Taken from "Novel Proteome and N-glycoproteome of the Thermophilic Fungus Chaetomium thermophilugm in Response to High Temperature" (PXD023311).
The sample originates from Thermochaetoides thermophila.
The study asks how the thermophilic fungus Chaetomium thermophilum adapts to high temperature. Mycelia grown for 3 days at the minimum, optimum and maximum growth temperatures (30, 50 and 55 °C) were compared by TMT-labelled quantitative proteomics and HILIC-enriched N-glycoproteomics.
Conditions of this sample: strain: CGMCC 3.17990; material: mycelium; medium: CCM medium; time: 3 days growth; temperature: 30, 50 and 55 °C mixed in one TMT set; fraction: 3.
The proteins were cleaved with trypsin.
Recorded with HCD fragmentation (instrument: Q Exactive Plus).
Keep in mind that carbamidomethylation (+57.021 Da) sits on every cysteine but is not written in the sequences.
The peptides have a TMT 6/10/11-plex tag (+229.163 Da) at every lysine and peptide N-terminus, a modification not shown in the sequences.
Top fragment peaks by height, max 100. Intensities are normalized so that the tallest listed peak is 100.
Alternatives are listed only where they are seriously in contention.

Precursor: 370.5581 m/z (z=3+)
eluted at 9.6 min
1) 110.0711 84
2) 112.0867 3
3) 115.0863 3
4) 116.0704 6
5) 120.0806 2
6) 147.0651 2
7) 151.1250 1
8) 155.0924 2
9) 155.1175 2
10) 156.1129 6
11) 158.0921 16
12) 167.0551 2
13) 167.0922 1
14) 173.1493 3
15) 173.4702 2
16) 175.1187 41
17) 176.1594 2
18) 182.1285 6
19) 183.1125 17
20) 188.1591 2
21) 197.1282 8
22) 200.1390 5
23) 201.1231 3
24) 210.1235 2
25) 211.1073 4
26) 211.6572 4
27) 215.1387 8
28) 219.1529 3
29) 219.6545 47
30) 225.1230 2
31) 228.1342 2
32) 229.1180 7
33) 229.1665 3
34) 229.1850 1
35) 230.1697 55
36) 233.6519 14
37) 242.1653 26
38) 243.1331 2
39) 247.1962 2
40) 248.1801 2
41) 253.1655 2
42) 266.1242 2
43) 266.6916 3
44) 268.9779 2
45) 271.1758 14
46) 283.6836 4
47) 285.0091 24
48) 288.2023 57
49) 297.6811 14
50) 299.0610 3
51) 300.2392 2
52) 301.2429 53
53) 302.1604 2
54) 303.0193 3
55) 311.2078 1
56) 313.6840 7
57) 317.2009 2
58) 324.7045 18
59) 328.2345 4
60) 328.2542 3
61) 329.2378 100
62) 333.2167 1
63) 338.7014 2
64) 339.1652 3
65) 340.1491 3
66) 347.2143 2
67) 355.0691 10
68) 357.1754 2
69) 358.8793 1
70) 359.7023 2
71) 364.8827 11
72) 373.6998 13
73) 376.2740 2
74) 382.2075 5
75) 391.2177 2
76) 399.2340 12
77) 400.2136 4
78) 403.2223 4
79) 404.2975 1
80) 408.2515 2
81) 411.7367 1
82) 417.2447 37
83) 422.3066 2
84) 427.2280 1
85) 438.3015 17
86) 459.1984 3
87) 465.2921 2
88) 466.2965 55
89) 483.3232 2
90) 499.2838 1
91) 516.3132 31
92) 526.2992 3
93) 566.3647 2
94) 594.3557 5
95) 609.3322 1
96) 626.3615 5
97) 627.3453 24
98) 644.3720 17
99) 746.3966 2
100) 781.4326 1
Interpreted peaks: 175.12 y1 +R, 288.20 y2 +I, 417.24 y3 +E, 516.31 y4 +V, 644.37 y5 +Q, 781.43 y6 +H, 391.22 y6++, 329.24 b1 +V, 466.30 b2 +H, 233.65 b2++, 594.36 b3 +Q, 297.68 b3++, 347.21 b4++ +V, 411.74 b5++ +E, 158.09 y1-NH3, 271.18 y2-NH3, 399.23 y3-H2O, 400.21 y3-NH3, 499.28 y4-NH3, 626.36 y5-H2O, 627.35 y5-NH3, 313.68 y5-H2O++, 338.70 b4-NH3++, 403.22 b5-NH3++, 301.24 a1, 438.30 a2, 566.36 a3, 364.88 precursor-NH3+++, 200.14 internal-QV-CO, 201.12 internal-VE-CO, 211.11 internal-VE-H2O, 215.14 internal-EI-CO, 225.12 internal-EI-H2O, 228.13 internal-QV, 229.12 internal-VE, 243.13 internal-EI, 266.12 internal-HQ, 339.17 internal-QVE-H2O, 357.18 internal-QVE, 110.07 imm(H), 112.09 imm(R-NH3), 230.17 intact tag
Possible peptides:
#1 VHQVEIR (99%)
Modified residues: only the fixed ones | Theoretical neutral mass: 1108.6556 Da | Backbone bonds with an ion: 6 of 6 | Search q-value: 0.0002 | Protein: Acetyl-CoA carboxylase-like protein (CTHT_0021690, G0S3L5) | Protein positions: 1452-1458